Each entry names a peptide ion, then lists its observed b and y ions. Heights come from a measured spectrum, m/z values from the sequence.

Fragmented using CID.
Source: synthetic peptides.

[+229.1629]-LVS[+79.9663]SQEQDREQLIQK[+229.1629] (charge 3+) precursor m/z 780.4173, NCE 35
> 343.254; 160 b_1
> 365.755; 10 y_4(2+)
> 376.276; 260 y_1
> 429.784; 20 y_5(2+)
> 442.323; 120 b_2
> 494.305; 20 y_6(2+)
> 504.334; 210 y_2
> 572.356; 679 y_7(2+)
> 609.321; 30 b_3
> 617.418; 200 y_3
> 629.869; 100 y_8(2+)
> 676.824; 80 b_9(2+)
> 693.899; 330 y_9(2+)
> 696.353; 80 b_4
> 730.502; 559 y_4
> 758.420; 989 y_10(2+)
> 805.375; 120 b_11(2+)
> 822.449; 110 y_11(2+)
> 824.412; 60 b_5
> 858.561; 150 y_5
> 861.917; 150 b_12(2+)
> 865.965; 999 y_12(2+)
> 918.459; 200 b_13(2+)
> 949.465; 360 y_13(2+)
> 953.454; 80 b_6
> 982.488; 90 b_14(2+)
> 987.604; 110 y_6
> 998.999; 60 y_14(2+)
> 1081.513; 80 b_7
> 1143.705; 40 y_7
> 1196.540; 140 b_8
> 1258.732; 10 y_8
> 1386.790; 20 y_9

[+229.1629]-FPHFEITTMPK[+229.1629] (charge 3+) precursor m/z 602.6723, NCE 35
> 306.179; 10 b_3(2+)
> 376.276; 180 y_1
> 377.239; 20 b_1
> 379.713; 10 b_4(2+)
> 444.234; 160 b_5(2+)
> 473.328; 999 y_2
> 474.291; 210 b_2
> 500.776; 200 b_6(2+)
> 551.300; 190 b_7(2+)
> 611.350; 20 b_3
> 666.863; 40 y_9(2+)
> 667.344; 120 b_9(2+)
> 705.417; 100 y_4
> 715.389; 10 y_10(2+)
> 758.419; 10 b_4
> 806.464; 70 y_5
> 887.461; 10 b_5
> 919.548; 20 y_6
> 1048.591; 30 y_7

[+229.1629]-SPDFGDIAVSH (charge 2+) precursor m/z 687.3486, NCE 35
> 243.109; 313 y_2
> 263.653; 20 y_5(2+)
> 317.202; 98 b_1
> 321.166; 39 y_6(2+)
> 342.177; 118 y_3
> 349.677; 39 y_7(2+)
> 413.214; 118 y_4
> 414.255; 98 b_2
> 480.725; 235 y_9(2+)
> 526.298; 372 y_5
> 529.282; 490 b_3
> 641.325; 411 y_6
> 698.347; 78 y_7
> 733.372; 98 b_5
> 845.415; 294 y_8
> 848.399; 901 b_6
> 960.442; 39 y_9
> 961.483; 313 b_7
> 1032.520; 744 b_8
> 1057.495; 118 y_10
> 1131.588; 999 b_9
> 1218.620; 842 b_10

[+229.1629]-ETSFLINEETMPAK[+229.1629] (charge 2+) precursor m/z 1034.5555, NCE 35
> 359.213; 90 b_1
> 376.276; 260 y_1
> 447.313; 40 y_2
> 460.260; 80 b_2
> 517.773; 10 y_7(2+)
> 544.366; 999 y_3
> 547.292; 160 b_3
> 675.406; 220 y_4
> 694.361; 400 b_4
> 761.413; 10 y_11(2+)
> 776.454; 250 y_5
> 807.445; 689 b_5
> 905.496; 230 y_6
> 920.529; 569 b_6
> 1148.582; 519 y_8
> 1163.615; 210 b_8
> 1261.666; 260 y_9
> 1292.657; 210 b_9
> 1374.750; 140 y_10
> 1393.705; 180 b_10
> 1521.818; 50 y_11
> 1524.745; 190 b_11
> 1608.850; 40 y_12
> 1692.835; 50 b_13
> 1709.898; 40 y_13

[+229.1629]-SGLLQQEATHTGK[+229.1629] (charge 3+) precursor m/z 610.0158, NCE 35
> 317.202; 20 b_1
> 336.206; 210 y_4(2+)
> 374.224; 30 b_2
> 376.276; 80 y_1
> 386.729; 20 y_5(2+)
> 433.297; 779 y_2
> 487.308; 260 b_3
> 534.345; 999 y_3
> 600.392; 300 b_4
> 647.851; 170 b_10(2+)
> 671.404; 420 y_4
> 698.375; 320 b_11(2+)
> 726.886; 30 b_12(2+)
> 727.912; 50 y_11(2+)
> 728.450; 330 b_5
> 756.423; 30 y_12(2+)
> 772.451; 200 y_5
> 843.489; 100 y_6
> 856.509; 120 b_6
> 972.531; 30 y_7
> 985.552; 190 b_7
> 1056.589; 190 b_8
> 1100.590; 10 y_8
> 1157.636; 260 b_9

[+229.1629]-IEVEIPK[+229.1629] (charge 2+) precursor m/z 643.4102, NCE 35
> 343.254; 190 b_1
> 376.276; 230 y_1
> 472.297; 320 b_2
> 473.328; 999 y_2
> 571.365; 210 b_3
> 586.413; 210 y_3
> 700.408; 519 b_4
> 715.455; 160 y_4
> 813.492; 659 b_5
> 814.524; 350 y_5
> 910.545; 30 b_6
> 943.566; 260 y_6

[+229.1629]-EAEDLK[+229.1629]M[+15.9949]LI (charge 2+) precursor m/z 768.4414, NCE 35
> 359.213; 120 b_1
> 392.221; 10 y_3
> 430.250; 70 b_2
> 489.299; 20 y_6(2+)
> 553.820; 20 y_7(2+)
> 559.292; 220 b_3
> 572.834; 300 b_6(2+)
> 589.339; 20 y_8(2+)
> 646.352; 490 b_7(2+)
> 674.319; 989 b_4
> 702.894; 999 b_8(2+)
> 749.479; 90 y_4
> 787.404; 50 b_5
> 862.563; 529 y_5
> 977.590; 90 y_6
> 1106.633; 50 y_7
> 1144.661; 30 b_6
> 1177.670; 100 y_8